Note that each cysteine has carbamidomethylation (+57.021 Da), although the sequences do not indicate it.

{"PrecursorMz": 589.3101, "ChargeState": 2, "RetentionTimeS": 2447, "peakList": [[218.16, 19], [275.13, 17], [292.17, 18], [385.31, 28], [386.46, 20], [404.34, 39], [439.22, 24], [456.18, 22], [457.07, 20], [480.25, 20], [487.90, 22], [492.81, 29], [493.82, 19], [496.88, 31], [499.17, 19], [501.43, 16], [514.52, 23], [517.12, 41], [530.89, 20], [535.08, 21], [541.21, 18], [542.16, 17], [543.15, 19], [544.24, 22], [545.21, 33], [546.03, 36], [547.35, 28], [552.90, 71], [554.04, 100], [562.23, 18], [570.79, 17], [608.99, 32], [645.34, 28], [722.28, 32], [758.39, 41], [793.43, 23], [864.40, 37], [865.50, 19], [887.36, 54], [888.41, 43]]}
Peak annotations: no ion series assigned
Proposed peptide: no peptide assigned

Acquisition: The analysed material came from Pseudomonas putida KT2440. Pull-down eluates or isolated PHA granules run briefly on SDS-PAGE, two gel slices trypsin-digested; nanoLC on Acclaim PepMap C18 (110 min gradient), LTQ-Orbitrap Velos positive mode, top-15 CID. Sample details: strain: KT2440; material: PHA granules; medium: M63 nitrogen-limited minimal medium with 15 mM sodium octanoate; time: 24 hours; extract: glycerol gradient granule isolation. The protease used was trypsin. Measured on LTQ Orbitrap Velos (CID). Fragment masses are of low resolution, good to about 0.5 m/z.